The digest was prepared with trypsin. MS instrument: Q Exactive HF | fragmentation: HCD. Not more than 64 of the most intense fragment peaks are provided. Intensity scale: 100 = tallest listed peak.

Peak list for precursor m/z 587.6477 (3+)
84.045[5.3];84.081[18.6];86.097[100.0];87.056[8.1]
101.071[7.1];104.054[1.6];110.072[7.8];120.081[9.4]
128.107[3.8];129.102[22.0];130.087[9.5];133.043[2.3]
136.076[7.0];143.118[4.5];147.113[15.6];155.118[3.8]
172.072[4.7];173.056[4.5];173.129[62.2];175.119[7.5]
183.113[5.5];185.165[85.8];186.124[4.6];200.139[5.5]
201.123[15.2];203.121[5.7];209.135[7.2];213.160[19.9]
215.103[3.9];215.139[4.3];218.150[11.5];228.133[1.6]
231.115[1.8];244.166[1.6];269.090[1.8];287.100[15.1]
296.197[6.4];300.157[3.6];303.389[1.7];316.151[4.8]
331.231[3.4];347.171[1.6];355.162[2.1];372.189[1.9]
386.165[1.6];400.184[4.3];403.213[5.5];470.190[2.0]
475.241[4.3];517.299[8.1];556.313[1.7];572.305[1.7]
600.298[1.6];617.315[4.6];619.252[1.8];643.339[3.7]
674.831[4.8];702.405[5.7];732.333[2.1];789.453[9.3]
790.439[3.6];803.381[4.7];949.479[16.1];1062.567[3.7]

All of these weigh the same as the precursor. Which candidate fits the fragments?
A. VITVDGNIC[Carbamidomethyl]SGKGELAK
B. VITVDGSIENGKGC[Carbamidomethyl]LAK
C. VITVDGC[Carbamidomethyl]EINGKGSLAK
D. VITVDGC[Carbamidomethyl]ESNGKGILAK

Best fit: A

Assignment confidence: 99%
Identified fragments: 86.10 (immonium L/I), 185.17 (a2+), 129.10 (y1-H2O+), 213.16 (b2+), 84.08 (immonium K-NH3), 949.48 (y9+), 147.11 (y1+), 201.12 (y2-NH3+), 287.10 (internal DGN), 218.15 (y2+), 130.09 (y1-NH3+), 789.45 (y8+), 87.06 (immonium N), 517.30 (y5+), 296.20 (b3-H2O+), 702.41 (y7+), 200.14 (y2-H2O+), 84.05 (immonium E-H2O), 674.83 (y13++), 316.15 (internal TVD), 172.07 (internal GN), 617.32 (y12++), 186.12 (internal GK), 173.06 (internal DG), 475.24 (y9++), 215.14 (internal IT), 400.18 (internal DGNI), 215.10 (internal VD), 1062.57 (y10+), 300.16 (internal GEL), 331.23 (y3+), 133.04 (immonium C(cam)), 372.19 (internal GKGE), 386.17 (internal VDGN), 228.13 (internal NI)